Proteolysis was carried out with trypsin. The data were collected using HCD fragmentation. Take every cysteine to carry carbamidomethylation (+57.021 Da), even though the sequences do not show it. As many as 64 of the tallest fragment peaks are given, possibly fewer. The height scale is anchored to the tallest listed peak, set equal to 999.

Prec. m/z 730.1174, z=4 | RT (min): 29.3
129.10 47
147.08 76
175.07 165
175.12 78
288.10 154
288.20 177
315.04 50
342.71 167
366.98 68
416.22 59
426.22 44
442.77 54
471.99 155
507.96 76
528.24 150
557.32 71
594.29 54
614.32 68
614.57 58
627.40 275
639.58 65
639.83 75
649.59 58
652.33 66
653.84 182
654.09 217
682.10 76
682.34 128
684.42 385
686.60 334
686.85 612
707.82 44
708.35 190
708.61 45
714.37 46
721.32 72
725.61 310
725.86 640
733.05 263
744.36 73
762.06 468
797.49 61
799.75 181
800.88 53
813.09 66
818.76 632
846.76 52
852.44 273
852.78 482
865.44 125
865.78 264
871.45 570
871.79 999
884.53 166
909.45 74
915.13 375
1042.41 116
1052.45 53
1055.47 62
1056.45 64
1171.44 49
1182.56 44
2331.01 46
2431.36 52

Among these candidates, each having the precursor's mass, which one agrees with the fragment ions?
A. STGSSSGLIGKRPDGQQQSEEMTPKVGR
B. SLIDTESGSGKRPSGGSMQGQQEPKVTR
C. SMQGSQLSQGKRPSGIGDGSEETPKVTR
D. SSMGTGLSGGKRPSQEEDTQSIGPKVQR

D, that is, SSMGTGLSGGKRPSQEEDTQSIGPKVQR. Matched b and y ions stand at 2 for A, 3 for B, 2 for C and 17 for D.

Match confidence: confident, 99%
Ion assignments:
ion	m/z
a(2)	147.08
b(2)	175.07
y(1)	175.12
b(3)-H2O	288.10
y(6) 2+	342.71
y(8) 2+	442.77
y(10) 2+	557.32
y(5)	627.40
b(14) 2+	652.33
y(25) 4+	653.84
y(25) 4+ isotope	654.09
y(6)	684.42
y(26) 4+	686.60
y(26) 4+ isotope	686.85
b(8)	721.32
p-H2O 4+	725.61
p-NH3 4+	725.86
y(20) 3+	733.05
y(21) 3+	762.06
y(7)	797.49
y(22) 3+	799.75
y(23) 3+	818.76
y(24) 3+	852.44
y(24) 3+ isotope	852.78
y(25) 3+	871.45
y(25) 3+ isotope	871.79
y(8)	884.53
b(21)-NH3 2+	1052.45